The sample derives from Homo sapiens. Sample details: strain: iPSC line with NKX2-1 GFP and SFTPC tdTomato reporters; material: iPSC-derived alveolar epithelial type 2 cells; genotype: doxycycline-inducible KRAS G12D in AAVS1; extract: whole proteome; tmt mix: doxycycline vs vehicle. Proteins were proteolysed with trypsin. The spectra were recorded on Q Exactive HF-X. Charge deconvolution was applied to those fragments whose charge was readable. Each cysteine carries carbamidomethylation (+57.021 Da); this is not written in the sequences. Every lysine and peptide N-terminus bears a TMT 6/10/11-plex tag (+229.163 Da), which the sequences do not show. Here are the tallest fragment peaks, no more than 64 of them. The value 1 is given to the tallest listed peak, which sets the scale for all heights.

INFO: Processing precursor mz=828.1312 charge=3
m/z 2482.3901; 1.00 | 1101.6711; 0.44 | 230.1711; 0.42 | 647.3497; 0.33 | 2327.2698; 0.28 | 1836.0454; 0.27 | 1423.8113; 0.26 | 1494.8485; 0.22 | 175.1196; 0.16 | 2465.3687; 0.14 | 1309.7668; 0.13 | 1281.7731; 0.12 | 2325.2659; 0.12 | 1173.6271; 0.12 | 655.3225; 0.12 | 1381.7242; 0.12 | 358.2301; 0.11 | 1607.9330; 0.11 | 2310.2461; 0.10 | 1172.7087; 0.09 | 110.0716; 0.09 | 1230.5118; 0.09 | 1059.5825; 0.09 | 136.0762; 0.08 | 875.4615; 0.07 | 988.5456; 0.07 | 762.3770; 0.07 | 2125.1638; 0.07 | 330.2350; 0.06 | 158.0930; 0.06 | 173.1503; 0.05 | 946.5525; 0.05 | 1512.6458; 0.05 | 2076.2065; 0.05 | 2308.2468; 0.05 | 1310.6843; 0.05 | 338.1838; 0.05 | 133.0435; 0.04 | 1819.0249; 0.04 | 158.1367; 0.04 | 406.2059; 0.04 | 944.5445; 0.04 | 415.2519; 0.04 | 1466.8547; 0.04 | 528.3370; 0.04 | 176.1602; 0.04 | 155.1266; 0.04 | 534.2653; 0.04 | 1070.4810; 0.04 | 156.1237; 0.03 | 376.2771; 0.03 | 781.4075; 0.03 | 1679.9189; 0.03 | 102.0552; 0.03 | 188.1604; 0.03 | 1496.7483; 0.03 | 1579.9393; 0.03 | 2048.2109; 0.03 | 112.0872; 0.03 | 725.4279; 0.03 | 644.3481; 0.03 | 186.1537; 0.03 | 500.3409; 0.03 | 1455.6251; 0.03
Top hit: QGLTKDAHNALLDIQSSGR
Probability: 0.99
Other candidates: none in contention
Bond coverage: 15 of 18
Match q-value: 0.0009
Precursor neutral mass: 2481.372 Da
Residues the ladder does not order: T4-K5, S16-G18
Ions assigned: precursor+ 2482.39, b6+ 1101.67, whole tag 230.17, y6+ 647.35, b13+ 1836.05, b9+ 1423.81, b10+ 1494.85, y1+ 175.12, b8+ 1309.77, a8+ 1281.77, y11+ 1173.63, y13+ 1381.72, b1+ 358.23, b11+ 1607.93, b7+ 1172.71, imm H 110.07, y10+ 1059.58, y8+ 875.46, y9+ 988.55, y7+ 762.38, y18+ 2125.16, a1+ 330.24, y1-NH3+ 158.09, y12+ 1310.68, b13-NH3+ 1819.02, y4+ 406.21, b2+ 415.25, a10+ 1466.85, b3+ 528.34, y5+ 534.27, y14+ 1496.75, a11+ 1579.94, imm R-NH3 112.09, a3+ 500.34